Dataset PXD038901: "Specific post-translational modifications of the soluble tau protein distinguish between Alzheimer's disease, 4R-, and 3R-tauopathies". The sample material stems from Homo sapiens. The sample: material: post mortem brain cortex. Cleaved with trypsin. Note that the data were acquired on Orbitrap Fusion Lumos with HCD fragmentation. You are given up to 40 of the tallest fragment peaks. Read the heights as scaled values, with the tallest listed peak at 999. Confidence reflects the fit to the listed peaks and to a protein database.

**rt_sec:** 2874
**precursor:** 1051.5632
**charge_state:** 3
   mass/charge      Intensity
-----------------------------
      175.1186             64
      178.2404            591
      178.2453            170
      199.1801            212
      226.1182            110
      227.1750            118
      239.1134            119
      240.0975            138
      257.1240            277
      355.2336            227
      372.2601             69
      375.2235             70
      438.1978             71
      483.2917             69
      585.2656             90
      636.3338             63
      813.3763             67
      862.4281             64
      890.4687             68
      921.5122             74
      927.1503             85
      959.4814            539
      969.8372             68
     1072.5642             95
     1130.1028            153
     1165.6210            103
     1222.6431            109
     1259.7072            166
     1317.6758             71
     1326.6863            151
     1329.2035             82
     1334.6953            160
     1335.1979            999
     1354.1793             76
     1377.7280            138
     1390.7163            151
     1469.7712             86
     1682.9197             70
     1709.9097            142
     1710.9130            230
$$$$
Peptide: TLPSPPPEEAHLPLAGQASPQLYAASLLQR
Assignment confidence: low
Precursor neutral mass: 3151.668 Da
Ions assigned: 175.12 (y1), 921.51 (y8), 1259.71 (y11), 1329.20 (y25²⁺), 1377.73 (y26²⁺), 1469.77 (y28²⁺)
Further peaks fit a co-eluting peptide: LIQQPQNASMFVNRPALGILPPENFVEK/3 at m/z 1050.90, with 227.18 (b2), 355.23 (b3), 375.22 (y3), 483.29 (b4), 636.33 (y5), 862.43 (y7), 959.48 (y8), 1072.56 (y9)